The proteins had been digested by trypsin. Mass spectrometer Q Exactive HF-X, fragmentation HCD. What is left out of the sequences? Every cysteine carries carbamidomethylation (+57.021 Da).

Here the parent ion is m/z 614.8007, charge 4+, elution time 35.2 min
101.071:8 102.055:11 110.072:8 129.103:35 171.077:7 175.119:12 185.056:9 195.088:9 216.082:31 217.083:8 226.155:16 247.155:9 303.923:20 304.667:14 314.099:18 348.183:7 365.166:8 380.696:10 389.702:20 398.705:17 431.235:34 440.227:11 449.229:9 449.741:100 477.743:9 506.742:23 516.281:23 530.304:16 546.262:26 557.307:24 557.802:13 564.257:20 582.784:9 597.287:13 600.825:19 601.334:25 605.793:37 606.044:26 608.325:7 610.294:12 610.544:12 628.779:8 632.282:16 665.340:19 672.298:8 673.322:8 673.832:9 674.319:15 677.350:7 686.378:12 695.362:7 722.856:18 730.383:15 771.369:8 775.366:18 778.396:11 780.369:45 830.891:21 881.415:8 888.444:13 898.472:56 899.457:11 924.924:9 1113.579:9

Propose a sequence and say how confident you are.
HRNLSSTTDDESPKLTQN(deam)GAQR (secure)

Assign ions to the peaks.
imm. Q	101.07
imm. E	102.06
imm. H	110.07
y1	175.12
int(TD)	217.08
int(PK)	226.16
b5^2	304.67
b6^2	348.18
b7-H2O^2	389.70
b7^2	398.71
y4	431.24
b8-H2O^2	440.23
b8^2	449.23
b9^2	506.74
y5	546.26
y10^2	557.31
b10^2	564.26
y11^2	600.83
b5	608.33
parent-H2O^4	610.29
parent-NH3^4	610.54
b11^2	628.78
y12^2	665.34
b12^2	672.30
y6	674.32
b6-H2O	677.35
b6	695.36
y13^2	722.86
y14-H2O^2	771.37
y7	775.37
b7-H2O	778.40
y14^2	780.37
y15^2	830.89
y16^2	881.42
y8	888.44
y17^2	924.92

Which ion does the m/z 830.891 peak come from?
The ion y15^2 accounts for m/z 830.891: the last 15 residues (TDDESPKLTQNGAQR), charge 2+.

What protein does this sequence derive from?
Ladinin-1 (Lad1, P57016), residues 34 to 55.